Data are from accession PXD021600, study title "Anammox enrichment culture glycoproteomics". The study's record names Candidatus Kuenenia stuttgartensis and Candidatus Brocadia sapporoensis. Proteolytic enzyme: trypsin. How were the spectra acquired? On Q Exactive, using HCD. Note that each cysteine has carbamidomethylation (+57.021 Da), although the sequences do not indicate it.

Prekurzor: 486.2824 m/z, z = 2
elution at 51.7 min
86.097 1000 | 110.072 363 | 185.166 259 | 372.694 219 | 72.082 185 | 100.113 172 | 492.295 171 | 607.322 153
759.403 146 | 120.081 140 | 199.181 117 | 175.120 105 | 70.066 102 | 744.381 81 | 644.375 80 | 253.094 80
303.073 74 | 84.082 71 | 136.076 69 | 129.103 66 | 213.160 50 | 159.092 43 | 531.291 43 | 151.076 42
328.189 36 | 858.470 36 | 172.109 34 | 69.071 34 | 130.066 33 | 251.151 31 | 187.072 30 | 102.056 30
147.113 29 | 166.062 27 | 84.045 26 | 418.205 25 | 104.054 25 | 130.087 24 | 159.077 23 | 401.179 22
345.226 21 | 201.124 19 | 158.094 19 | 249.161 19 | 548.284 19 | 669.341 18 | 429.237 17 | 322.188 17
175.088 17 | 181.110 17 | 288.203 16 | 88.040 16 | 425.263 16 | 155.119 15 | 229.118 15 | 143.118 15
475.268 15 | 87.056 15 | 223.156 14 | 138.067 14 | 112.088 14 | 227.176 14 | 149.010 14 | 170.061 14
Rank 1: IVDLLNER [0.99]
Modified residues: none
Precursor error: +5.7 ppm
Matched intensity: 49%
Cleavages seen: 6 of 7
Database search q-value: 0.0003
Neutral mass: 970.550 Da
Order not shown by the fragments: N6-E7
Labelled peaks: y1+ = 175.120, y3+ = 418.205, y4+ = 531.291, y5+ = 644.375, y6+ = 759.403, y7+ = 858.470, b2+ = 213.160, b3+ = 328.189, y1-NH3+ = 158.094, y3-NH3+ = 401.179, a2+ = 185.166, int LL-CO = 199.181, int DL-CO = 201.124, int LL = 227.176, int DL = 229.118, imm V = 72.082, imm E-H2O = 84.045, imm L/I = 86.097, imm N = 87.056, imm D = 88.040, imm E = 102.056, imm R-NH3 = 112.088